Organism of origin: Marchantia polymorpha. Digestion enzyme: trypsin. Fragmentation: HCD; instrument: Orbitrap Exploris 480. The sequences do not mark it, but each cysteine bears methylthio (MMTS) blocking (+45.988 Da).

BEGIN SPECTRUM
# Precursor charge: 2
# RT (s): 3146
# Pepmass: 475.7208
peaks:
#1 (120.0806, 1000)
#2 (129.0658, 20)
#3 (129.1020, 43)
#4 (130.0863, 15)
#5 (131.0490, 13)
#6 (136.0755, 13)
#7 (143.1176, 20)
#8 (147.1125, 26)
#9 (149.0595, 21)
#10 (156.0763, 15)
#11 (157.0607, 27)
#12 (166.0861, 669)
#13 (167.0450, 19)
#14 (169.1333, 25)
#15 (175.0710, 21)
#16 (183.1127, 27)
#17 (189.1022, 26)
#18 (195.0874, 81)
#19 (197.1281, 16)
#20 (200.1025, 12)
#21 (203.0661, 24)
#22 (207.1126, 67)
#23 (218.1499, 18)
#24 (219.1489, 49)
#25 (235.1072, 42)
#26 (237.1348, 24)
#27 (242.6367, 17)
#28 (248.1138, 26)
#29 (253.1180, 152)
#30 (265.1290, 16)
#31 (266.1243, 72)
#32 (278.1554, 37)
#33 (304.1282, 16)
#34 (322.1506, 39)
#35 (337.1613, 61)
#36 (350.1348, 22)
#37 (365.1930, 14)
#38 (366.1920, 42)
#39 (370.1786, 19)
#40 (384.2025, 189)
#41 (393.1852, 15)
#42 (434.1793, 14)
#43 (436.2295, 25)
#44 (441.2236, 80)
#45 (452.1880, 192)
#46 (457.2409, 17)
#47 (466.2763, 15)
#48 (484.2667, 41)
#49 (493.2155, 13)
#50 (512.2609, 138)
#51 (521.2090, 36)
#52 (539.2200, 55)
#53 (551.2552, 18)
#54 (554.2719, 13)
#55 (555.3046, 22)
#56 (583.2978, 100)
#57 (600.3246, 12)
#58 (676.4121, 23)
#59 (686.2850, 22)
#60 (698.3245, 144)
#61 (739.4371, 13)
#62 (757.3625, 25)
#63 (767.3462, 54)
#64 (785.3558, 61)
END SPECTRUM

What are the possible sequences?
FVHGAADSF (secure)

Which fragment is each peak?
[(166.09, "y1"), (253.12, "y2"), (384.20, "b3"), (441.22, "b4"), (512.26, "b5"), (583.30, "b6"), (698.32, "b7"), (785.36, "b8"), (393.19, "b8^2+"), (235.11, "y2-H2O"), (350.13, "y3-H2O"), (686.29, "y7-H2O"), (366.19, "b3-H2O"), (767.35, "b8-H2O"), (219.15, "a2"), (484.27, "a5"), (555.30, "a6"), (757.36, "a8"), (129.07, "internal-GA"), (175.07, "internal-DS-CO"), (195.09, "internal-HG"), (200.10, "internal-GAA"), (203.07, "internal-DS"), (237.13, "internal-VH"), (266.12, "internal-HGA"), (337.16, "internal-HGAA"), (365.19, "internal-VHGA"), (120.08, "imm(F)")]

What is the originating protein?
23 kDa subunit of oxygen evolving system of photosystem II (AXG93_509s1060, A0A176W9F6), residues 396 to 404; the same sequence is also encoded elsewhere (other genes: 1).

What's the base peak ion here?
Peak at m/z 120.0806, assigned imm(F): the immonium ion of phenylalanine.

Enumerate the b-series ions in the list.
b3, b4, b5, b6, b7 and b8.

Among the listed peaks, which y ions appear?
y1 and y2.